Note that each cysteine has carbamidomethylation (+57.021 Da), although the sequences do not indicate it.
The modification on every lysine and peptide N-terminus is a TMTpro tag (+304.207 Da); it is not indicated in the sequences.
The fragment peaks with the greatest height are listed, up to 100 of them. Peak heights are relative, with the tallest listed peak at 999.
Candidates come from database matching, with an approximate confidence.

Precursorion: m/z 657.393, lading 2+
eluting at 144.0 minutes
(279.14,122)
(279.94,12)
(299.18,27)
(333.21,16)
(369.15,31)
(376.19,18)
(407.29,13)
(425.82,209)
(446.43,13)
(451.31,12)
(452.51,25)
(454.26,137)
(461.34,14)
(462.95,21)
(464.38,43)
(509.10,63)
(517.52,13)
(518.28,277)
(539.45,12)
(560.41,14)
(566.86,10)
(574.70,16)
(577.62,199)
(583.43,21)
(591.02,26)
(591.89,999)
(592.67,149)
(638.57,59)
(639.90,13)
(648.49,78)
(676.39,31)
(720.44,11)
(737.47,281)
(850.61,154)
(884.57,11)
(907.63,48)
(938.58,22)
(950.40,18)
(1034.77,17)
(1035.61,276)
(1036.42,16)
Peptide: AYVVLGQFL (99%)
PTMs: only the fixed ones
Elemental formula: C58[13C]7H101N11[15N]2O15
Bonds covered: 6 of 8
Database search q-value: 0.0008
Protein match: Barrier-to-autointegration factor (Banf1, O54962)
Taxon: Mus musculus
Observed mass: 1312.771 Da
Cleavage: one end was not made by the enzyme
Assigned peaks: [(279.14, "y2"), (464.38, "y4"), (577.62, "y5"), (676.39, "y6"), (938.58, "y8"), (638.57, "b3"), (737.47, "b4"), (850.61, "b5"), (907.63, "b6"), (1035.61, "b7"), (648.49, "prec-H2O²⁺"), (1036.42, "b7 iso1")]

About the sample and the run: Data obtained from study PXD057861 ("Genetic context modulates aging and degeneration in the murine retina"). Species of origin: Mus musculus. The sample: material: retina; mixed conditions: nine mouse strains at 4, 12 and 18 months, both sexes, plus pooled carrier channel. Digest: trypsin. How were the spectra acquired? On Orbitrap Eclipse, using CID. Fragment m/z values are accurate only to about 0.5.